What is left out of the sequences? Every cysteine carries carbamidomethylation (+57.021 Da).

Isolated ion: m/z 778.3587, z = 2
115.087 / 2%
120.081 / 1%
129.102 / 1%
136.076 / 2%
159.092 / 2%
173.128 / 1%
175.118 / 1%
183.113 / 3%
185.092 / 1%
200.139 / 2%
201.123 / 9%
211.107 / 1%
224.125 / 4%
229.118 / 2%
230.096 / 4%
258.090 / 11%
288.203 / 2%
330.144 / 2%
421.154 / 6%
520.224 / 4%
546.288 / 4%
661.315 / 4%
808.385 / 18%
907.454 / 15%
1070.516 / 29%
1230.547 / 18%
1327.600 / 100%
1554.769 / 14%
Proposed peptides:
1. EVPCYVFDEELR - confident
Calculated monoisotopic mass: 1554.7024 Da | Error: +0.3 ppm | Source protein: Cation-independent mannose-6-phosphate receptor (IGF2R, P11717) | Measured neutral mass: 1554.703 Da | Stretches of unproven order: E1-V2
Explained peaks:
| m/z | ion |
|---|---|
| 120.081 | Imm-F |
| 136.076 | Imm-Y |
| 175.118 | y1 |
| 201.123 | a2 |
| 211.107 | b2-H2O |
| 229.118 | b2 |
| 230.096 | internal PC-CO |
| 258.090 | internal PC |
| 288.203 | y2 |
| 421.154 | internal PCY |
| 520.224 | internal VPCY |
| 546.288 | y4 |
| 661.315 | y5 |
| 808.385 | y6 |
| 907.454 | y7 |
| 1070.516 | y8 |
| 1230.547 | y9 |
| 1327.600 | y10 |

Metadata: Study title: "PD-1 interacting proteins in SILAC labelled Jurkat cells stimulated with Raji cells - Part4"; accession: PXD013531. Organism(s): Homo sapiens. Sample conditions: strain: Jurkat T cells with heavy-labelled Raji B cells; material: PD-1-OST affinity-purified complexes from cell lysate; extract: Strep-Tactin affinity purification. The digesting enzyme was trypsin. MS/MS acquired on Orbitrap Fusion Lumos. Fragment peaks have been charge-reduced to 1+ wherever their charge could be determined.